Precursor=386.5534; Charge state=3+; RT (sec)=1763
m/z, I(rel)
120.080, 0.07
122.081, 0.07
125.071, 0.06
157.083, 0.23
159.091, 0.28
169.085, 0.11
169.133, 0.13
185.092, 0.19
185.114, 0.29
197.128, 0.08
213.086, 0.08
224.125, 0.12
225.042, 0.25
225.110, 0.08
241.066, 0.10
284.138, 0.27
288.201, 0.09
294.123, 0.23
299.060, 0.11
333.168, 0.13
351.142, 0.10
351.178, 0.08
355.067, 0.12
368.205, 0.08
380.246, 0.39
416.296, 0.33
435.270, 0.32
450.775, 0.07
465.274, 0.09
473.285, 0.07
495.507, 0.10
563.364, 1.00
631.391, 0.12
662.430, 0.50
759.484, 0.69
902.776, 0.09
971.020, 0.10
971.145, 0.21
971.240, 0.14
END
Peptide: DPWPVFLRK
Chance of being right: 0.99
Chemical formula: C57H84N14O12 | Precursor mass error: -0.8 ppm | Species: Spironucleus salmonicida | Measured neutral mass: 1156.638 Da | Order taken from the database: D1-P2, L7-K9
Assignments:
* 120.080 = imm F
* 159.091 = imm W
* 169.133 = internal PV-28
* 185.092 = a2
* 197.128 = internal PV
* 213.086 = b2
* 284.138 = internal PW
* 380.246 = y6^2
* 416.296 = y3
* 473.285 = y7^2
* 563.364 = y4
* 662.430 = y5
* 759.484 = y6

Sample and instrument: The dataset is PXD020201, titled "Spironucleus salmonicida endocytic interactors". The biological material was derived from Spironucleus salmonicida. The digest was prepared with trypsin. Instrument of acquisition: Orbitrap Fusion Lumos.